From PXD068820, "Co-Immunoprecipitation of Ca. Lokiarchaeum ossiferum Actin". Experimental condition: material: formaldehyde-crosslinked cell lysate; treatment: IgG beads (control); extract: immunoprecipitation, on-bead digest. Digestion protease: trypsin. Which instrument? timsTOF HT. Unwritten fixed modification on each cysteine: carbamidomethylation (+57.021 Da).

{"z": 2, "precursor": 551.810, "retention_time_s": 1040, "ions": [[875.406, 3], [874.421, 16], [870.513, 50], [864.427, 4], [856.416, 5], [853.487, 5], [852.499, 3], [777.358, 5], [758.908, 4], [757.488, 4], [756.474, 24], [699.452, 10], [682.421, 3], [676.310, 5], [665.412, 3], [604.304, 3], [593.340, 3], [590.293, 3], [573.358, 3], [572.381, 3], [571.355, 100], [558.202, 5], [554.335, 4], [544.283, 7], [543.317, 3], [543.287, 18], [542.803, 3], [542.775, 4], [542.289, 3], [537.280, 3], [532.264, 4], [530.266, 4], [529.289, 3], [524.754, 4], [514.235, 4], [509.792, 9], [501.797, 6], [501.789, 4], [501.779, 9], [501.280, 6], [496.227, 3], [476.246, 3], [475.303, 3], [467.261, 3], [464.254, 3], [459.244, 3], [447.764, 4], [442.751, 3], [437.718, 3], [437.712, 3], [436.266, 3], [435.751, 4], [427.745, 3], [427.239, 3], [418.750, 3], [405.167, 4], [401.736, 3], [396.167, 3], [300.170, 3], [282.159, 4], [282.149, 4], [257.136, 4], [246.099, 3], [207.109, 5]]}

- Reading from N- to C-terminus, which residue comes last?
  The residue is arginine (R).

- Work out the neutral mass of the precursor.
  (m/z − 1.00728) × 2 = 1101.605 Da.

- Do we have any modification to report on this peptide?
  No, none.

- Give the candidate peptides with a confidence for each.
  {"TMNGKPVTVR": "99%"}

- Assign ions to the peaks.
  501.280 y9(2+), 514.235 b5-H2O, 532.264 b5, 542.803 precursor-H2O(2+), 543.287 precursor-NH3(2+), 554.335 y5-NH3, 571.355 y5, 682.421 y6-NH3, 699.452 y6, 756.474 y7, 852.499 y8-H2O, 853.487 y8-NH3, 870.513 y8